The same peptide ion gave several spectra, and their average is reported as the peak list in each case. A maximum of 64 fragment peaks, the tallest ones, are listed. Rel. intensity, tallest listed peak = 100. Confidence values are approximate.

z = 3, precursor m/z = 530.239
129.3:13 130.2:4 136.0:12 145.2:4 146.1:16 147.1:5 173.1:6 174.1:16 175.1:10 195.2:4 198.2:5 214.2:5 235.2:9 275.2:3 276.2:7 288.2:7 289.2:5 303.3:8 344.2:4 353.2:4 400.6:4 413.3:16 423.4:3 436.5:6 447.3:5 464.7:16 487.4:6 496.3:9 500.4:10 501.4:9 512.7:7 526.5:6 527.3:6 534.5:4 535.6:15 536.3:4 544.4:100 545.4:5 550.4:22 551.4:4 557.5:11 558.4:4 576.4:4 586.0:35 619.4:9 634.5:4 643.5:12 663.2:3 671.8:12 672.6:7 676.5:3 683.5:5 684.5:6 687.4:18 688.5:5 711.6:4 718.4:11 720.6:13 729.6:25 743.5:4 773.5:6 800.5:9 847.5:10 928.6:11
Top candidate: MDGDGGGAGALHHHTR (0.99)
Elemental formula: C63H97N25O22S
Calculated monoisotopic mass: 1587.6961 Da
Bonds covered: 12 of 15
Residues whose order the peaks leave open: H14-R16
Fragment matches:
y3	413.3
y4	550.4
y5	687.4
y6	800.5
y8	928.6
y8^2	464.7
y9^2	500.4
y11^2	557.5
y12^2	586.0
y13^2	643.5
y14^2	671.8
y15^2	729.6
b9	718.4
y15-18^2	720.6
y4 M+1	551.4
y5 M+1	688.5

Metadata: The sample material stems from Zea mays. Fragmentation | HCD. Fragments were measured at unit resolution, so match them within 0.5 m/z.